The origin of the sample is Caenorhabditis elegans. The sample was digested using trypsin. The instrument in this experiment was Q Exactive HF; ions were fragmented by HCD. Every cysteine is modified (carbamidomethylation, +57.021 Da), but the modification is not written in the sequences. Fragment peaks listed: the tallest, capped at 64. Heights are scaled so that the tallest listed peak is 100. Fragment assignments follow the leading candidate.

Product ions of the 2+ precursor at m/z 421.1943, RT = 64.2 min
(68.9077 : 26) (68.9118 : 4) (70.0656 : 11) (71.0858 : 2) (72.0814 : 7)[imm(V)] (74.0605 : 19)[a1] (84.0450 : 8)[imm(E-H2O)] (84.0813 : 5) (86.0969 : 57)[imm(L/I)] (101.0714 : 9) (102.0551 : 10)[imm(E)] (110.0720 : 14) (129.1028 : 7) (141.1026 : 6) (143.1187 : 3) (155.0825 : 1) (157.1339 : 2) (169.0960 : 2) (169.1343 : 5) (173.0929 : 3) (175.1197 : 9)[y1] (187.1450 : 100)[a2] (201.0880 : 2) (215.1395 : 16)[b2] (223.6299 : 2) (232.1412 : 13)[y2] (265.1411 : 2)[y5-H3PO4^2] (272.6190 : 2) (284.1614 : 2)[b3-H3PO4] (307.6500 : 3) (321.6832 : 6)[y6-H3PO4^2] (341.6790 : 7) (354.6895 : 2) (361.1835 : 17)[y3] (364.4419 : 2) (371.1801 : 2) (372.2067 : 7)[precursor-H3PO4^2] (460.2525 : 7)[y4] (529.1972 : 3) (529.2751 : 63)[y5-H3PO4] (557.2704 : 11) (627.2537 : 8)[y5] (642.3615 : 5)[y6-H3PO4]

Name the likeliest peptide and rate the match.
TLS(+79.97)VEGR
Conf.: confident

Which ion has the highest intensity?
m/z 187.1450 is assigned as a2, that is, the first 2 residues (TL), charge 1+, minus CO.

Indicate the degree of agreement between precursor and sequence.
Theoretical m/z = 421.1944, thus error = -0.2 ppm.

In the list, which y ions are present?
y1, y2, y3, y4 and y5.